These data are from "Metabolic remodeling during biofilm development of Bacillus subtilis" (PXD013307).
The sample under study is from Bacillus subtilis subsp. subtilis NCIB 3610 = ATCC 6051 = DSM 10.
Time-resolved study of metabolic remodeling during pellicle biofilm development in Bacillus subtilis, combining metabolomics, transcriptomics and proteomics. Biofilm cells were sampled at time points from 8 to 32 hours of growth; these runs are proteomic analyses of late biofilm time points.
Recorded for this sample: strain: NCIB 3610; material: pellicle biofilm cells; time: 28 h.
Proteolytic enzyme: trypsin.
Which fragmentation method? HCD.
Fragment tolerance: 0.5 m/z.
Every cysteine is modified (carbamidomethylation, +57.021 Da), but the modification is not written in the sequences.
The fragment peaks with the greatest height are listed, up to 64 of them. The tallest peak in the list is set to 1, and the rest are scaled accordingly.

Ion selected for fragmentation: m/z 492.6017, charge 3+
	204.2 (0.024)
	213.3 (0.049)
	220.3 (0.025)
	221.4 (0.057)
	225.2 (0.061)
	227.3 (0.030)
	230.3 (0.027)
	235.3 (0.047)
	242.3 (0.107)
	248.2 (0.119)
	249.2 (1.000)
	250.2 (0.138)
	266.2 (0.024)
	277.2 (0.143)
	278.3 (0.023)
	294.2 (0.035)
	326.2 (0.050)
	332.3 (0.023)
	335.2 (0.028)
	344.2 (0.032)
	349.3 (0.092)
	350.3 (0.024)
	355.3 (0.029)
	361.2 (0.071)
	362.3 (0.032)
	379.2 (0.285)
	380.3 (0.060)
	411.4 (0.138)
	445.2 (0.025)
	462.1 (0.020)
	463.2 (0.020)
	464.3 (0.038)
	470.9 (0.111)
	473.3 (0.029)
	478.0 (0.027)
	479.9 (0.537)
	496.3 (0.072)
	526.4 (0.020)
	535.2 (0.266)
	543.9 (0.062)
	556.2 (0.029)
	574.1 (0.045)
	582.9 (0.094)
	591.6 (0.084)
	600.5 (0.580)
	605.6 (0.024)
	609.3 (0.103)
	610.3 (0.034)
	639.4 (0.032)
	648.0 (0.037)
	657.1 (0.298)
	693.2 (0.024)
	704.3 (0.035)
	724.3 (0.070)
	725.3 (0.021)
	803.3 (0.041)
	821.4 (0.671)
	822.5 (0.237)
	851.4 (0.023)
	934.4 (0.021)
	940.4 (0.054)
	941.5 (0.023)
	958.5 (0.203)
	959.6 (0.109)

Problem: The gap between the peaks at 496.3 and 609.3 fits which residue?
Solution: For a gap of 113.0, the match is leucine or isoleucine (L/I), with residue mass 113.1.

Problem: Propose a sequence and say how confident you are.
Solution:
  YILQHPDIFTTK: 99%

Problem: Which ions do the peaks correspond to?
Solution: y2 at 248.2, a2 at 249.2, b2 at 277.2, y3 at 349.3, y3 isotope at 350.3, y7^2 at 411.4, y8-18^2 at 470.9, y8^2 at 479.9, y4 at 496.3, y9-17^2 or y9-18^2 at 535.2, y9^2 at 543.9, y10^2 at 600.5, y5 at 609.3, y5 isotope at 610.3, y11^2 at 657.1, y6 at 724.3, y6 isotope at 725.3, y7 at 821.4, y7 isotope at 822.5, y8 at 958.5, y8 isotope at 959.6

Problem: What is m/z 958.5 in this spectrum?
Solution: Ion y8 is the peak at m/z 958.5: the last 8 residues (HPDIFTTK), charge 1+.

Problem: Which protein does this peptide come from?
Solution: Pulcherriminic acid synthase (cypX, O34926), residues 51 to 62.

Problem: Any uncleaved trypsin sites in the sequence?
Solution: No missed cleavages.